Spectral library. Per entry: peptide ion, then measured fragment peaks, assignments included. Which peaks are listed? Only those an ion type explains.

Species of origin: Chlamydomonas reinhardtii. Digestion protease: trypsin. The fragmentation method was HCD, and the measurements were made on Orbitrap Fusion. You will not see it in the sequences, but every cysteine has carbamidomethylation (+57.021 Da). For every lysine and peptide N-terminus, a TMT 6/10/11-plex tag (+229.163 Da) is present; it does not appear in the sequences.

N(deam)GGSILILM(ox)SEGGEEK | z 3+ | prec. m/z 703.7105
- pk 230.170 0.14 [cleaved tag]
- pk 235.075 0.05 [internal M(ox)S]
- pk 261.127 0.07 [internal LM(ox)]
- pk 345.196 0.09 [b1]
- pk 376.276 0.37 [y1]
- pk 487.307 0.04 [y2-H2O]
- pk 505.321 0.23 [y2]
- pk 546.273 0.08 [b4]
- pk 631.362 0.07 [a5]
- pk 634.363 0.12 [y3]
- pk 659.358 0.47 [b5]
- pk 691.383 0.22 [y4]
- pk 730.395 0.04 [y5-H2O]
- pk 748.404 0.68 [y5]
- pk 772.442 1.00 [b6]
- pk 859.435 0.06 [y6-H2O]
- pk 877.449 0.18 [y6]
- pk 885.527 0.70 [b7]
- pk 946.470 0.06 [y7-H2O]
- pk 964.480 0.41 [y7]
- pk 998.611 0.22 [b8]
- pk 1047.515 0.11 [y8-CH4SO]
- pk 1111.519 0.08 [y8]
- pk 1160.608 0.08 [y9-CH4SO]
- pk 1224.605 0.05 [y9]
Confidence: 0.98